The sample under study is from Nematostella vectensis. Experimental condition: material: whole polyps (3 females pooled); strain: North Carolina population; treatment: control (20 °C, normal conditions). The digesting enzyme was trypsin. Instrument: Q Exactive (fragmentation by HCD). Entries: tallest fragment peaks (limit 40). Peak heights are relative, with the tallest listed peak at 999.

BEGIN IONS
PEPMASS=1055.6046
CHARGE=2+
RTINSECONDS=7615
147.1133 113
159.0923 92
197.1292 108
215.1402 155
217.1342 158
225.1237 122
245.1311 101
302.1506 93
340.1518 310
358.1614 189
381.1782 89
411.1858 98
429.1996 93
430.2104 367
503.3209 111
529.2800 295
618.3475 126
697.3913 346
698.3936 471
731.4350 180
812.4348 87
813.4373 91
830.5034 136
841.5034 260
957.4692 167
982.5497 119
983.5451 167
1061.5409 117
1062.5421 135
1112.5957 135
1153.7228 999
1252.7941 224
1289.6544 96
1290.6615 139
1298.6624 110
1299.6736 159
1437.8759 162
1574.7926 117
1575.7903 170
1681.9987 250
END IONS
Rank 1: EIDAPFGQVPLLVIDDKIK 0.99
Modified residues: none
Monoisotopic mass: 2109.1722 Da
Precursor mass error: +10.7 ppm
Matched intensity: 66%
Cleavages seen: 10 of 18
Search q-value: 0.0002
From protein: Glutathione transferase (NEMVEDRAFT_v1g179696, A7RMA1)
Position in protein: 45-63
Stretches of unproven order: E1-D3, P5-F6, G7-Q8, P10-L12, D16-I18
Identified fragments: 147.1133 -> y1+, 197.1292 -> int(VP), 215.1402 -> a2+, 217.1342 -> int(PF-CO), 225.1237 -> b2-H2O+, 245.1311 -> int(PF), 302.1506 -> int(PFG), 340.1518 -> b3-H2O+, 358.1614 -> b3+, 411.1858 -> b4-H2O+, 429.1996 -> b4+, 430.2104 -> int(PFGQ), 503.3209 -> y4+, 529.2800 -> int(PFGQV), 618.3475 -> y5+, 731.4350 -> y6+, 830.5034 -> y7+, 841.5034 -> y15++, 957.4692 -> b9+, 982.5497 -> b18++, 1153.7228 -> y10+, 1252.7941 -> y11+, 1437.8759 -> y13+, 1681.9987 -> y15+